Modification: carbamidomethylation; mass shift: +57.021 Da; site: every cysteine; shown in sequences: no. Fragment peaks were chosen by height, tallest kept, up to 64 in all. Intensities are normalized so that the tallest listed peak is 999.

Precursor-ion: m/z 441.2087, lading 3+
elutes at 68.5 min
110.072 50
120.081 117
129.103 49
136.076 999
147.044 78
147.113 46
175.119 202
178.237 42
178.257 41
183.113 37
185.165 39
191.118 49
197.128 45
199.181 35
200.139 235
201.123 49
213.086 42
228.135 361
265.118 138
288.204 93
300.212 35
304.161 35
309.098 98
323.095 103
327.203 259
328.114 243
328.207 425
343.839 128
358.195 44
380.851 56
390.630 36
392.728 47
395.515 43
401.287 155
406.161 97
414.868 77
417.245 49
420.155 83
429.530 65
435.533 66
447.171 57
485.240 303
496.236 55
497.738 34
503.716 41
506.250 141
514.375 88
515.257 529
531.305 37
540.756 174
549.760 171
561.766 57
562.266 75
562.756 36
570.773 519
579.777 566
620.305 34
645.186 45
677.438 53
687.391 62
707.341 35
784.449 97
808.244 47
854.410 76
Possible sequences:
- YEGQEYLIIR with a calcium ion in place of two protons (+37.947 Da) (unlocalised) (prob. 0.90)
Protein: Co-chaperonin GroES (groES, Q2RL14); Organism: Moorella thermoacetica; Neutral mass: 1320.604 Da
Interpreted peaks:
imm Y 136.08
y1 175.12
a2 265.12
y2 288.20
y8+++ 343.84
y3 401.29
precursor-NH3+++ 435.53
y8-H2O++ 506.25
y4 514.38
y8++ 515.26
y9-H2O++ 570.77
y9++ 579.78
b5 645.19
y5 677.44
b6 808.24

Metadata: The sample is from Moorella thermoacetica ATCC 39073. Enzyme: trypsin. The spectra come from Orbitrap Fusion Lumos, and fragmentation was by HCD.